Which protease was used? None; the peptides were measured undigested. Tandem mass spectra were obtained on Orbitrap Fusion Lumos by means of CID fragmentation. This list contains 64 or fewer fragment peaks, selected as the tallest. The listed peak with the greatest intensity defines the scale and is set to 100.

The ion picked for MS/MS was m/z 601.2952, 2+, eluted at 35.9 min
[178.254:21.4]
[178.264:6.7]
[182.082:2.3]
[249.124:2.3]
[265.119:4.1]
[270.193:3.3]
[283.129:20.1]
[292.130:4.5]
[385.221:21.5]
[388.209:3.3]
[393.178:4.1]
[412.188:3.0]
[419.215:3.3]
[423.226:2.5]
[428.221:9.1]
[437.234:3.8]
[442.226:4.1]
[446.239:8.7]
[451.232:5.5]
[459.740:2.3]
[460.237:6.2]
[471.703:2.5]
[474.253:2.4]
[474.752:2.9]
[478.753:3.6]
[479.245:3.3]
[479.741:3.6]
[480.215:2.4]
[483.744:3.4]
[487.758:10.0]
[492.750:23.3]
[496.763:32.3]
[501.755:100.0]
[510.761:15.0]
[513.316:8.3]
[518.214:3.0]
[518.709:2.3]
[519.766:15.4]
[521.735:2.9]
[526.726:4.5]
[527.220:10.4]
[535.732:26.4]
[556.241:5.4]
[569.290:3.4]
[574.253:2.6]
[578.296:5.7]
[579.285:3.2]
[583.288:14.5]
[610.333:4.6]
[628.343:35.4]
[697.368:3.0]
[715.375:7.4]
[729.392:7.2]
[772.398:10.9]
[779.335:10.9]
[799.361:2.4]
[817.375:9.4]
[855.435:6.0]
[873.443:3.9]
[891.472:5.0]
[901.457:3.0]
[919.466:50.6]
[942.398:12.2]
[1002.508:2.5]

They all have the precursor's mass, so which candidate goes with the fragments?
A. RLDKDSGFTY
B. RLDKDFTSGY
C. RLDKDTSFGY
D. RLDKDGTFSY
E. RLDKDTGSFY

A, RLDKDSGFTY. Matched ions (b and y): 13 for A, 9 for B, 9 for C, 8 for D and 11 for E.

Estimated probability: 99%
Interpreted peaks:
182.082 → y1
249.124 → int. FT
265.119 → y2-H2O
270.193 → b2
283.129 → y2
292.130 → int. SGF
385.221 → b3
393.178 → int. SGFT
412.188 → y3-H2O
451.232 → b8-H2O²⁺
460.237 → b8²⁺
501.755 → b9-H2O²⁺
510.761 → b9²⁺
513.316 → b4
556.241 → y5-H2O
574.253 → y5
610.333 → b5-H2O
628.343 → b5
697.368 → b6-H2O
715.375 → b6
772.398 → b7
799.361 → y7-H2O
817.375 → y7
891.472 → a8
901.457 → b8-H2O
919.466 → b8
1002.508 → b9-H2O